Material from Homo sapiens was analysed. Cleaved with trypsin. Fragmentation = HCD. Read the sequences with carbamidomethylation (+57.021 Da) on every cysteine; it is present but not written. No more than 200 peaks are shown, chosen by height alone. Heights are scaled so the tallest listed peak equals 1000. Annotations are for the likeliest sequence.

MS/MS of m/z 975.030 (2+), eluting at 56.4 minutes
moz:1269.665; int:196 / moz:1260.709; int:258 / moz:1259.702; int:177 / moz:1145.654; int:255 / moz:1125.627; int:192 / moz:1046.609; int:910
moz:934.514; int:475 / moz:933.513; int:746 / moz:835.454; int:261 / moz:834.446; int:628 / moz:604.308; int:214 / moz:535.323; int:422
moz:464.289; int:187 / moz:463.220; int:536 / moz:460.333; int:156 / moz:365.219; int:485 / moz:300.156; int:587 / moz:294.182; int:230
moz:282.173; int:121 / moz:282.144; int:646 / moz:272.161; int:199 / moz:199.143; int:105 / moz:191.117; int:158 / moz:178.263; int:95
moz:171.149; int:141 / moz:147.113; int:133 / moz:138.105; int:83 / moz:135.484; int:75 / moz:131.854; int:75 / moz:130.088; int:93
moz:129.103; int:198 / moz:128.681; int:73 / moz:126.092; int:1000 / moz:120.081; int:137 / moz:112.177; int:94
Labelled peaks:
147.113	y1 +K
294.182	y2 +F
365.219	y3 +A
464.289	y4 +V
535.323	y5 +A
834.446	y8 +NNA
933.513	y9 +V
1046.609	y10 +L
1145.654	y11 +V
1259.702	y12 +N
300.156	b2 +[+42.0106]-KE
463.220	b3 +Y
129.103	y1-H2O
130.088	y1-NH3
282.144	b2-H2O
272.161	a2
120.081	immonium F
835.454	y8 iso1
934.514	y9 iso1
1260.709	y12 iso1
Best match: [+42.0106]-KEYGGLNVLVNNAAVAFK
Match confidence: almost certain
Could also be: none in contention
Modifications: acetylation on the N-terminus | Chemical formula: C89H141N23O26 | Bonds covered: 12 of 17 | Taxon: Homo sapiens